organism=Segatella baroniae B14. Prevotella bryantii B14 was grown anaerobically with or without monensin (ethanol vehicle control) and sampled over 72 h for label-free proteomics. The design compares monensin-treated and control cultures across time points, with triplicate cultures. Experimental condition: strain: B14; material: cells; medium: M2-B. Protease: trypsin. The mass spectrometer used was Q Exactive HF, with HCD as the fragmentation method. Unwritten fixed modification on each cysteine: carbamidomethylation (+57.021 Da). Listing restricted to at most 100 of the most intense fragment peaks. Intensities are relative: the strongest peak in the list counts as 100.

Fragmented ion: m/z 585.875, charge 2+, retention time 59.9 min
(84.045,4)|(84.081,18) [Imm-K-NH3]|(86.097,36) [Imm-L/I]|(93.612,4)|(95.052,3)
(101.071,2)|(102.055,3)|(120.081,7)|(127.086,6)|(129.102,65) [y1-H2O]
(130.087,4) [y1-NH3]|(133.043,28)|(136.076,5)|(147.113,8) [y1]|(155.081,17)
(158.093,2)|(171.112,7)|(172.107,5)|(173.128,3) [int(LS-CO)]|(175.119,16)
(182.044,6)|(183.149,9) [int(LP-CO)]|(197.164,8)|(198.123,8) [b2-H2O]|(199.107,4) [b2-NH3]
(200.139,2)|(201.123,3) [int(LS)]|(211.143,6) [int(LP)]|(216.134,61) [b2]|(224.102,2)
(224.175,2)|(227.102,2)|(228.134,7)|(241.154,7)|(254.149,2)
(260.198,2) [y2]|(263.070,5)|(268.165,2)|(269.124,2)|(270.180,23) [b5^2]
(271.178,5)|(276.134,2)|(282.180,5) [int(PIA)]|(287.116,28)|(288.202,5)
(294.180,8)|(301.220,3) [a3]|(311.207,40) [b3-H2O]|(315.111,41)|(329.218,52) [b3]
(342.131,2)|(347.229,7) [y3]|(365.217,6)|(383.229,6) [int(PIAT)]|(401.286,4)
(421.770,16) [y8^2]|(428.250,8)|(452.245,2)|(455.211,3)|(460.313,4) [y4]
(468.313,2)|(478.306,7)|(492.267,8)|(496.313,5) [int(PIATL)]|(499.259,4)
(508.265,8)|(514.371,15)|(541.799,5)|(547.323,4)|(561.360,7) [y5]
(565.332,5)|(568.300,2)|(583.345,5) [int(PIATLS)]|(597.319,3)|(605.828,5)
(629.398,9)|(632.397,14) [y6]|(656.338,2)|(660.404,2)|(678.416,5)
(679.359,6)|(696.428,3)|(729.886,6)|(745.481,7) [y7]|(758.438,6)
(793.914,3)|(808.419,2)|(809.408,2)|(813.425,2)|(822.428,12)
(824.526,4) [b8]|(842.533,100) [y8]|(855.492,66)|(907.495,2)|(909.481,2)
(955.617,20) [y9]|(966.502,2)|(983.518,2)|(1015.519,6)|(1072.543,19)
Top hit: SKLPIATLSLK - 0.99
Mods: none | Share of listed intensity explained: 52% | Bond coverage: 9 of 10 | Protein's organism: Segatella baroniae | Precursor neutral mass: 1169.735 Da | Order not shown by the fragments: S1-K2